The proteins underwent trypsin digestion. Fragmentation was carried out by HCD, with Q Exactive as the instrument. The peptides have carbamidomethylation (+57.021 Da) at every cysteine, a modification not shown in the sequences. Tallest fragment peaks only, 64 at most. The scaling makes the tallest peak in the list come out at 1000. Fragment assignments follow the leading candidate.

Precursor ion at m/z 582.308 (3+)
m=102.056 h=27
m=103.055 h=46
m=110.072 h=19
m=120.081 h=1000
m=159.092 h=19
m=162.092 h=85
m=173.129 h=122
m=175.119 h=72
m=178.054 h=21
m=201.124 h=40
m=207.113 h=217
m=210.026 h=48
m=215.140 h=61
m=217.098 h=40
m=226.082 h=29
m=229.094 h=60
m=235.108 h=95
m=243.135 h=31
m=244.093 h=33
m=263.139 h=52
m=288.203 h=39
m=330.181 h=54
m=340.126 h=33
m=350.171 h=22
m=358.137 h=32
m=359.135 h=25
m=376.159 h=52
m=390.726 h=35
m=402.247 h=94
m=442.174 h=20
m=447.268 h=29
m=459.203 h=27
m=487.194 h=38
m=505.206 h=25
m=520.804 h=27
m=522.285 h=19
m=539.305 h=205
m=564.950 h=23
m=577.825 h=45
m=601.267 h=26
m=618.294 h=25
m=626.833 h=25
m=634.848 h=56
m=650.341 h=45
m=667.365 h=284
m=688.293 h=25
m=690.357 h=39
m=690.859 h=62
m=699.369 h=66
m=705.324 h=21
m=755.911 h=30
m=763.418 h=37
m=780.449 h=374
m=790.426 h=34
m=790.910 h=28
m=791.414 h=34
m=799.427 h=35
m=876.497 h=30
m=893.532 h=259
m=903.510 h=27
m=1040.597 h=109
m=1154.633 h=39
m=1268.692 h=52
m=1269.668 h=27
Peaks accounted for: 175.119 (y(1)+ +R); 288.203 (y(2)+ +I); 402.247 (y(3)+ +N); 539.305 (y(4)+ +H); 667.365 (y(5)+ +Q); 780.449 (y(6)+ +L); 390.726 (y(6)++); 893.532 (y(7)+ +L); 447.268 (y(7)++); 1040.597 (y(8)+ +F); 520.804 (y(8)++); 577.825 (y(9)++ +N); 1268.692 (y(10)+ +N); 634.848 (y(10)++); 699.369 (y(11)++ +E); 755.911 (y(12)++ +L); 799.427 (y(13)++ +S); 235.108 (b(2)+ +FS); 705.324 (b(6)+); 650.341 (y(5)-NH3+); 763.418 (y(6)-NH3+); 690.357 (y(11)-H2O++); 690.859 (y(11)-NH3++); 790.426 (y(13)-H2O++); 790.910 (y(13)-NH3++); 217.098 (b(2)-H2O+); 330.181 (b(3)-H2O+); 688.293 (b(6)-NH3+); 207.113 (a(2)+); 173.129 (SL-CO internal); 201.124 (SL internal); 215.140 (LE-CO internal); 226.082 (EN-H2O internal); 229.094 (NN internal); 243.135 (LE internal); 244.093 (EN internal); 340.126 (ENN-H2O internal); 358.137 (ENN internal); 376.159 (NNF internal); 505.206 (ENNF internal); 102.056 (immonium E); 110.072 (immonium H); 120.081 (immonium F); 791.414 (y(13)-NH3++ isotope)
Peptide call: FSLENNFLLQHNIR (confidence 99%)
Chemical formula: C79H121N23O22; Explained intensity: 86%; Source protein: Signal transducer and activator of transcription 1-alpha/beta (STAT1, P42224); Protein positions: 71-84; Organism: Homo sapiens; Precursor neutral mass: 1743.902 Da; Residues the ladder does not order: none